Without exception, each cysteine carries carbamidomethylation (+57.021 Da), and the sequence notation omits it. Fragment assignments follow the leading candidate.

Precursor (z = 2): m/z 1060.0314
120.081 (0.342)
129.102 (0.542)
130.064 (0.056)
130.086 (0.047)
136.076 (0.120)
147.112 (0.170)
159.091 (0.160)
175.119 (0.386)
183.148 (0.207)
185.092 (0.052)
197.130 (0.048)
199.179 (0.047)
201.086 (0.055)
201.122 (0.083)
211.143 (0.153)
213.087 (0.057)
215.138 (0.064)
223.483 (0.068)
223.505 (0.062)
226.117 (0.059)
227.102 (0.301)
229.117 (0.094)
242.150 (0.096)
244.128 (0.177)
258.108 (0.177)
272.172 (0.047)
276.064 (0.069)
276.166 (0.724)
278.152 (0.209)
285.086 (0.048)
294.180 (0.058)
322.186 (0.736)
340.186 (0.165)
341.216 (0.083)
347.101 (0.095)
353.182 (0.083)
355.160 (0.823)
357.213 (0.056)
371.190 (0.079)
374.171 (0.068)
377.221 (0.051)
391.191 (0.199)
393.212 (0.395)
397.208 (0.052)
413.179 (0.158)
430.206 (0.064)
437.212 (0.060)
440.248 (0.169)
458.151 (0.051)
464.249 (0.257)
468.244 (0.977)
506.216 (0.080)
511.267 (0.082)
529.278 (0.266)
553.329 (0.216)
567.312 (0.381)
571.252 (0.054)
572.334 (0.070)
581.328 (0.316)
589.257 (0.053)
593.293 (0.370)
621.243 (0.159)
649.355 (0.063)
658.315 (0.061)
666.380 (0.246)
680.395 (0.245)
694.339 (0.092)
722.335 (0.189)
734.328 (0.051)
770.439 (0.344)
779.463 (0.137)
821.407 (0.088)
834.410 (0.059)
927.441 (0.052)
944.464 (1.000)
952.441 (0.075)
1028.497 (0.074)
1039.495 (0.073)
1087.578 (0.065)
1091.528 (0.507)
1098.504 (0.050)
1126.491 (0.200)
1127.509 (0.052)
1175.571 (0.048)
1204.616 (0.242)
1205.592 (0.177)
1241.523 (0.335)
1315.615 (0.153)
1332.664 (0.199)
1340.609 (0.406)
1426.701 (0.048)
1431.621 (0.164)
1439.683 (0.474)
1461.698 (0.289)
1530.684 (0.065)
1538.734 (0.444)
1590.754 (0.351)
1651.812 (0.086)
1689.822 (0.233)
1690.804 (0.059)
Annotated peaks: 147.112 (y1 +K) | 278.152 (y2 +M) | 377.221 (y3 +V) | 593.293 (y5 +SE) | 722.335 (y6 +E) | 821.407 (y7 +V) | 952.441 (y8 +M) | 1126.491 (y10 +SS) | 1241.523 (y11 +D) | 1340.609 (y12 +V) | 1439.683 (y13 +V) | 1538.734 (y14 +V) | 1651.812 (y15 +I) | 211.143 (b2 +IP) | 340.186 (b3 +E) | 468.244 (b4 +Q) | 581.328 (b5 +I) | 680.395 (b6 +V) | 779.463 (b7 +V) | 129.102 (y1-H2O) | 130.086 (y1-NH3) | 183.148 (a2) | 440.248 (a4) | 553.329 (a5) | 341.216 (int(QIV)) | 353.182 (int(EQI-H2O)) | 355.160 (int(PEQ)) | 371.190 (int(EQI)) | 567.312 (int(PEQIV)) | 666.380 (int(PEQIVV))
Assignment: IPEQIVVVDSSMVESEVMK 0.99
Molecular formula: C91H155N21O32S2 | Monoisotopic mass: 2118.0588 Da | Error: -5.0 ppm | Matched intensity: 42% | Bonds covered: 15 of 18 | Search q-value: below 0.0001 | Source protein: General transcription factor 3C polypeptide 1 (Gtf3c1, Q8K284) | Protein positions: 1580-1598 | Species: Mus musculus

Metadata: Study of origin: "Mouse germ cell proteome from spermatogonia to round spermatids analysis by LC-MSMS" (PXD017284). Biological source: Mus musculus. The digestion used trypsin. Recorded with HCD fragmentation (instrument: Q Exactive HF).